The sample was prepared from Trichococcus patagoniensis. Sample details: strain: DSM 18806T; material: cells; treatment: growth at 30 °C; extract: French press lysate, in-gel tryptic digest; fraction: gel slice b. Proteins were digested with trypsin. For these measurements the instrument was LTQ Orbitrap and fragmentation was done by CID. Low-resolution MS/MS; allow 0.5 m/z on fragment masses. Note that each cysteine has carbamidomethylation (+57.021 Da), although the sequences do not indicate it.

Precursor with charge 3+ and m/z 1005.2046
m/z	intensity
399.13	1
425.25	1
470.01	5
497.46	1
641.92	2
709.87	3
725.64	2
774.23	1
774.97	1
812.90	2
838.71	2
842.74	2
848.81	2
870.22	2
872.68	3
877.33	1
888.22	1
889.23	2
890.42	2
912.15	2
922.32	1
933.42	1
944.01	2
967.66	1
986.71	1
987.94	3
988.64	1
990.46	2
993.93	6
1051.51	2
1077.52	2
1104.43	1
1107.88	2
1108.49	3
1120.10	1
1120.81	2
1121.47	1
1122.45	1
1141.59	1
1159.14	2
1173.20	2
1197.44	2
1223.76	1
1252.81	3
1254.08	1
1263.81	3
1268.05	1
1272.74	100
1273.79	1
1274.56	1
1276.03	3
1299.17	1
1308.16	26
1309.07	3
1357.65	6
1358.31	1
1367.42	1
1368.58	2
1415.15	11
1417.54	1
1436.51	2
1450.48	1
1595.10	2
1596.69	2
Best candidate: LADVAPTMLDLLNVEKPAEM[+15.9949]TGESLIVK
ID confidence: 0.99
Other candidates: n/a
Mods: oxidation on M20; Molecular formula: C132H225N31O44S2; Monoisotopic mass: 3012.5763 Da; Cleavages seen: 7 of 27; Source protein: 2,3-bisphosphoglycerate-independent phosphoglycerate mutase (gpmI, A0A2T5IN72); Residues: 482-509; Protein's organism: Trichococcus patagoniensis; Observed mass: 3012.592 Da
Fragment matches: 1272.74 [y(23)^2]; 1308.16 [y(24)^2]; 1415.15 [y(26)^2]; 993.93 [y(18)^2]; 1357.65 [y(25)^2]; 470.01 [b(5)]; 1108.49 [y(20)^2]; 1263.81 [y(23)-18^2]; 709.87 [y(13)^2]; 944.01 [y(26)^3]; 848.81 [y(23)^3]